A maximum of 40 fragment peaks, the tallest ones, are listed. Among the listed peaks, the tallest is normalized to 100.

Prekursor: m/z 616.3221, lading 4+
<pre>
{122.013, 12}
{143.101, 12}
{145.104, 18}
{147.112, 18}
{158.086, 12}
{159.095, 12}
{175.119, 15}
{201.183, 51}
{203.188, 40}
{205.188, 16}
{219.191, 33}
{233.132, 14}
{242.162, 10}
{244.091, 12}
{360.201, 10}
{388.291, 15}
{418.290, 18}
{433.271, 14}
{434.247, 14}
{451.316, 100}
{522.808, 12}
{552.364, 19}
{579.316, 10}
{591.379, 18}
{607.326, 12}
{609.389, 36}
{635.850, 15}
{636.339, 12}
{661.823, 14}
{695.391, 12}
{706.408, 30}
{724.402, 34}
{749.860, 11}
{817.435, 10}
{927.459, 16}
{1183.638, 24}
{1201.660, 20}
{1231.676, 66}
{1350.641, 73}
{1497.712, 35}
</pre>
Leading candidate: [iTRAQ8plex]-QEREPVGTC[Methylthio]FLQDGTK[iTRAQ8plex]
Estimated confidence: confident
Next best: -
Formula: C91[13C]14H172N28[15N]2O33S2; Theoretical neutral mass: 2461.2555 Da; Mass error: +1.5 ppm; Explained intensity: 47%; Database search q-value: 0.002; Protein's organism: Homo sapiens; Measured neutral mass: 2461.259 Da; Order taken from the database: E2-T8, L11-Q12
Peak annotations:
244.091: internal QD
433.271: b1+
451.316: y1+
552.364: y2+
591.379: y3-H2O+
609.389: y3+
706.408: y4-H2O+
724.402: y4+
927.459: b13++
1183.638: b8-H2O+
1201.660: b8+
1350.641: b9+
1497.712: b10+

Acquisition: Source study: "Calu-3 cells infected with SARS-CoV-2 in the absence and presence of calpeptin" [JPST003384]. Sample species: Homo sapiens. Sample conditions: strain: Calu-3; material: cells. Enzyme: trypsin. Instrument used: TripleTOF 5600.